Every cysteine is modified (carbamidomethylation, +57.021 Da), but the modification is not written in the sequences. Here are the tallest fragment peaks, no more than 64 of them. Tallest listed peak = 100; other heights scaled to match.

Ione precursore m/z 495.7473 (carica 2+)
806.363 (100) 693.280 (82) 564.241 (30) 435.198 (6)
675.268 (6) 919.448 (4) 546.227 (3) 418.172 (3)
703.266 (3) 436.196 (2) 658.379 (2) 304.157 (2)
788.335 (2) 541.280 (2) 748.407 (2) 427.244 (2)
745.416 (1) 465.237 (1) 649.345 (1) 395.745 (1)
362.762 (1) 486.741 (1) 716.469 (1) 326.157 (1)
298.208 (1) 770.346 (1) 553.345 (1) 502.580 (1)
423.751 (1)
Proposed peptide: ALLEEMER
Confidence: firm
Molecular formula: C41H71N11O15S
Precursor error: -5.2 ppm
Matched intensity: 90%
Cleavages seen: 6 of 7
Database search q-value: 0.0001
Protein match: Structural maintenance of chromosomes protein (PDIGIT_LOCUS3141, A0A9W4U6C5)
Residues: 743-750
Stretches of unproven order: E7-R8
Fragment matches:
b3 298.208
y2 304.157
y3-NH3 418.172
b4 427.244
y3 435.198
parent-H2O^2 486.741
y4-H2O 546.227
y4 564.241
y5-H2O 675.268
y5 693.280
y6 806.363
y7 919.448

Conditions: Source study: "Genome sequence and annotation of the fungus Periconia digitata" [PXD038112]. The sample is from Periconia digitata. The sample: strain: Y3 (CNCM I-4278); material: mycelium. Peptides were generated by digestion with trypsin. The mass spectrometer used for acquisition was timsTOF Pro.